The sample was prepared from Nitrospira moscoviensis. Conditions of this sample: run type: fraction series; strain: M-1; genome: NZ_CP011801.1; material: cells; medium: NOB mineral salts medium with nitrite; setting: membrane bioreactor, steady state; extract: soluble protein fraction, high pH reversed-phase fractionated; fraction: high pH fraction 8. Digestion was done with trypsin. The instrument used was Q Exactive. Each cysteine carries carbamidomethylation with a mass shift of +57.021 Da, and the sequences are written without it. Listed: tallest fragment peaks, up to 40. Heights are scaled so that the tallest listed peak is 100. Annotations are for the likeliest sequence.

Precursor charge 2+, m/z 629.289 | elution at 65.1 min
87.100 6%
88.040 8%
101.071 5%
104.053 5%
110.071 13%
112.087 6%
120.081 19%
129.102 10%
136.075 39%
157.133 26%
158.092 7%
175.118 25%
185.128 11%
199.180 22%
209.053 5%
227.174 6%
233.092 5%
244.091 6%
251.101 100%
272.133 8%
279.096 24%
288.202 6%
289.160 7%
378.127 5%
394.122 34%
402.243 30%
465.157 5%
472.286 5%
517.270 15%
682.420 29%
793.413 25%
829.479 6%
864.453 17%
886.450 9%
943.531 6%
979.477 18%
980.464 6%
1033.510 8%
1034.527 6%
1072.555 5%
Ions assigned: {"175.118": "y1", "289.160": "y2", "402.243": "y3", "517.270": "y4", "793.413": "y6", "864.453": "y7", "979.477": "y8", "279.096": "b2", "394.122": "b3", "465.157": "b4", "158.092": "y1-NH3", "272.133": "y2-NH3", "88.040": "a1", "251.101": "a2", "112.087": "imm(R-NH3)", "136.075": "imm(Y)"}
Suggested sequence: DYDAYLDLNR
Match probability: 99%
Formula: C55H80N14O20; Calculated mass: 1256.5673 Da; Matched intensity: 61%; Cleavages seen: 7 of 9; Species: Nitrospira moscoviensis; Order not fixed by the main ion series: D1-Y2, Y5-L6